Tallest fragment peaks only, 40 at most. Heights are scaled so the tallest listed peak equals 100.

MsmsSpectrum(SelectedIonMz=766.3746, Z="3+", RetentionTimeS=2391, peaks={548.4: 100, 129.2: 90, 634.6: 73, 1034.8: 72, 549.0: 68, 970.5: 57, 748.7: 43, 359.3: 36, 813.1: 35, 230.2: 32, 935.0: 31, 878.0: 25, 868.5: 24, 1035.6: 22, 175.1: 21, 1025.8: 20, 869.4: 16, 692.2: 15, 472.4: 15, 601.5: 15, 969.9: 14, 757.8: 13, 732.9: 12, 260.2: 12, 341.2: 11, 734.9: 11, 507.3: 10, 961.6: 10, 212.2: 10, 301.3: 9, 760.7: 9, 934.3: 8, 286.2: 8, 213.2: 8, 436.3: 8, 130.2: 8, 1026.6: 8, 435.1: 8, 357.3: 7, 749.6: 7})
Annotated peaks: y1 = 175.1; y8 = 868.5; y8^2+ = 435.1; y10^2+ = 548.4; y12^2+ = 634.6; y13^2+ = 692.2; y14^2+ = 748.7; y15^2+ = 813.1; y17^2+ = 934.3; y18^2+ = 969.9; y19^2+ = 1034.8; y20^3+ = 732.9; b2 = 230.2; b3 = 359.3; y3-H2O = 357.3; b2-H2O = 212.2; b3-H2O = 341.2; p-H2O^3+ = 760.7; y8 iso1 = 869.4
Candidates, best first:
1. TKEANEEIDGDARPATSHLSR 0.99
Modifications: none
Molecular formula: C93H153N31O37
Calculated monoisotopic mass: 2296.1044 Da
Matched intensity: 55%
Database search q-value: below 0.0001
Measured neutral mass: 2296.102 Da

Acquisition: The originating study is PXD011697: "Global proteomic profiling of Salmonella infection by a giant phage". Sample details: organism: Salmonella enterica serovar Typhimurium; material: cells; medium: M9CA medium with glucose. Digested with trypsin. Instrument for these spectra: Orbitrap Fusion Lumos. Low-resolution MS/MS; allow 0.5 m/z on fragment masses.